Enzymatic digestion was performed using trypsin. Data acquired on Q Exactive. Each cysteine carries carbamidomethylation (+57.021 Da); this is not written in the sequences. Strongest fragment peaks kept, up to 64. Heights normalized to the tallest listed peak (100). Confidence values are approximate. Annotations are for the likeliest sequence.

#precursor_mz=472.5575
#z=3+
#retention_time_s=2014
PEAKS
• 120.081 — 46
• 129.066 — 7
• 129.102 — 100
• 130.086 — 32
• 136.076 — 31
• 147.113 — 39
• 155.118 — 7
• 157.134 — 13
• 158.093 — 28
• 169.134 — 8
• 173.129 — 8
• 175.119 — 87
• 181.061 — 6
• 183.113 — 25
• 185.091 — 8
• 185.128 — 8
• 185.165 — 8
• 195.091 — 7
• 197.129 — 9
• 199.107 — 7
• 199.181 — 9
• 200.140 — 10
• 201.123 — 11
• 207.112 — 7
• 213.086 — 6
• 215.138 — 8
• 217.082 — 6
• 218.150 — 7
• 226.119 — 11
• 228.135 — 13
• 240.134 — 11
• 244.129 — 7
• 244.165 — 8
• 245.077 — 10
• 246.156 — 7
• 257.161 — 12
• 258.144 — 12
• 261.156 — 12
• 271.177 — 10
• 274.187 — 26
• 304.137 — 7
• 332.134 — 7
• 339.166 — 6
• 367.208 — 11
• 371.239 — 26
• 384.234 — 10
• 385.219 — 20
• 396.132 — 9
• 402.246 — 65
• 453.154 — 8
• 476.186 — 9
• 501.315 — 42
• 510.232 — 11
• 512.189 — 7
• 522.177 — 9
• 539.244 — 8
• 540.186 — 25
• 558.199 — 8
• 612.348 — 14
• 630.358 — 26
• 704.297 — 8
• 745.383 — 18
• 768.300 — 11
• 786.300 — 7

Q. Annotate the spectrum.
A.
175.119 y(1)
274.187 y(2)
402.246 y(3)
501.315 y(4)
630.358 y(5)
745.383 y(6)
558.199 b(5)
158.093 y(1)-NH3
257.161 y(2)-NH3
384.234 y(3)-H2O
385.219 y(3)-NH3
612.348 y(5)-H2O
213.086 b(2)-CH4SO
396.132 b(3)-H2O
453.154 b(4)-H2O
540.186 b(5)-H2O
768.300 b(7)-H2O
240.134 int(GSL-H2O)
258.144 int(GSL)

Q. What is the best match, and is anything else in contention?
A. EM[Oxidation]HGSLDEVQVR (confidence 0.99)

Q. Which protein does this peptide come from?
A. Tex protein, putative (TDE_1012, Q73NY8), residues 55 to 66.

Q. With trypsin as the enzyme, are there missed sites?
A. No site was missed.

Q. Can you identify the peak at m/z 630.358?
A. The signal at m/z 630.358 is annotated y(5): the last 5 residues (EVQVR), charge 1+.

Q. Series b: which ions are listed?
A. b5.